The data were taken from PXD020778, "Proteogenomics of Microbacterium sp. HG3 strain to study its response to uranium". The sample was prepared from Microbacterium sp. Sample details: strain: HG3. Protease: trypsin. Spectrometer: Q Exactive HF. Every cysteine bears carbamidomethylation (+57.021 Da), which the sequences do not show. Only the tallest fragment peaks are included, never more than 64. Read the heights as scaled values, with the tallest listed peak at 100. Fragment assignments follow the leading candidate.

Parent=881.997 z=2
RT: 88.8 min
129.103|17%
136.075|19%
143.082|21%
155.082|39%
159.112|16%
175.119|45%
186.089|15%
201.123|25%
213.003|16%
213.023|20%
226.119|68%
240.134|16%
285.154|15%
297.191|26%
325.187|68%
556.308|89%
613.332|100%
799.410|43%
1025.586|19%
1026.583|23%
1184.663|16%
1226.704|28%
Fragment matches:
- y1-H2O, 129.103
- b2, 143.082
- APG internal, 226.119
- AAP internal, 240.134
- PGAV internal, 325.187
- y6, 556.308
- y7, 613.332
- y8, 799.410
- y10, 1025.586
- y10 isotope, 1026.583
Peptide call: AAAPGAVSIILWGPPGTGK
Confidence: 0.90
Monoisotopic mass: 1761.9778 Da
Matched intensity: 62%
Bond coverage: 5 of 18
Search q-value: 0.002
Precursor neutral mass: 1761.979 Da
Order taken from the database: A3-I9, P14-K19